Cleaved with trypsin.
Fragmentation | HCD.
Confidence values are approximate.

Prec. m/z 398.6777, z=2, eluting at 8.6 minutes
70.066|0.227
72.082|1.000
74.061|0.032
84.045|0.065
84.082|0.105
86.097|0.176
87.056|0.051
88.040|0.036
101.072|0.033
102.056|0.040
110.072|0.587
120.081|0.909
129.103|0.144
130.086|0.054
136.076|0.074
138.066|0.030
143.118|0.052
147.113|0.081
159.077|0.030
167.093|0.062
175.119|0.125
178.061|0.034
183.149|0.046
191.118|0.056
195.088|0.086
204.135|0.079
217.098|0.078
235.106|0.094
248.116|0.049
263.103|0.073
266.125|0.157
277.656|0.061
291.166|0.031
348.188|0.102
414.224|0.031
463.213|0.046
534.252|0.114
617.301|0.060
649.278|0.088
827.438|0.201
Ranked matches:
* FDADGSGK - 99%
Modifications: none | Monoisotopic mass: 795.3399 Da | Mass error: +1.2 ppm | Bond coverage: 7 of 7 | Stretches of unproven order: none
Fragment assignments:
| m/z | ion |
|---|---|
| 147.11 | y1 |
| 204.14 | y2 |
| 291.17 | y3 |
| 348.19 | y4 |
| 463.21 | y5 |
| 534.25 | y6 |
| 649.28 | y7 |
| 263.10 | b2 |
| 129.10 | y1-H2O |
| 130.09 | y1-NH3 |
| 235.11 | a2 |
| 84.08 | immonium K-NH3 |
| 88.04 | immonium D |
| 120.08 | immonium F |